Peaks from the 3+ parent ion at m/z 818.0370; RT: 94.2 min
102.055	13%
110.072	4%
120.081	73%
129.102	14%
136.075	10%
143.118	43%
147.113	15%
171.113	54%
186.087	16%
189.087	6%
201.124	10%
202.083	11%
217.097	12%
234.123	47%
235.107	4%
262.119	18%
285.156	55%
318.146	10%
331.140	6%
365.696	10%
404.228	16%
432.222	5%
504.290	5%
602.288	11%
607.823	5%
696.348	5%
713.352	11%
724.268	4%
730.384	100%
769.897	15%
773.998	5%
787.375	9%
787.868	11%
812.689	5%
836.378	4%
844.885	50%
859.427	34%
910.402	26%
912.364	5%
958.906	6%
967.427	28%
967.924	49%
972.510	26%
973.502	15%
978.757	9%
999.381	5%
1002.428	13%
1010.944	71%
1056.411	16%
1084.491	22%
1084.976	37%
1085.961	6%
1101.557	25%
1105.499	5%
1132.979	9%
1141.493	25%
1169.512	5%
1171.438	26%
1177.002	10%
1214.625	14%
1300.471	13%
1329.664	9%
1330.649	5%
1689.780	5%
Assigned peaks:
y1: 147.113
y4: 504.290
y6: 730.384
y6++: 365.696
y7: 859.427
y8: 972.510
y9: 1101.557
y10++: 607.823
y11: 1329.664
y13++: 787.375
y14++: 844.885
y15++: 910.402
y16++: 967.427
y17++: 1010.944
y19++: 1141.493
b2: 171.113
b3: 285.156
b4: 432.222
y1-H2O: 129.102
y6-NH3: 713.352
y14-NH3++: 836.378
y16-NH3++: 958.906
y17-NH3++: 1002.428
y19-NH3++: 1132.979
a2: 143.118
a4: 404.228
internal-AN: 186.087
internal-SN: 202.083
internal-FS-H2O: 217.097
internal-NF-CO: 234.123
internal-FS: 235.107
internal-NF: 262.119
E immonium: 102.055
F immonium: 120.081
y16++ isotope: 967.924
Plausible peptides:
  VANFSNMDEDDIELEPERNSK, probability 99%
Molecular formula: C101H158N28O41S; Calculated monoisotopic mass: 2451.0860 Da; Mass error: +1.3 ppm; Cleavages seen: 15 of 20; Protein's organism: Homo sapiens; Observed mass: 2451.089 Da; Order not fixed by the main ion series: V1-A2, E9-D10, P16-E17, R18-S20

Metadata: This one is from Homo sapiens. Sample details: method: Q Exactive, LC-MS/MS. Protease used: trypsin. For these spectra the fragmentation method was HCD.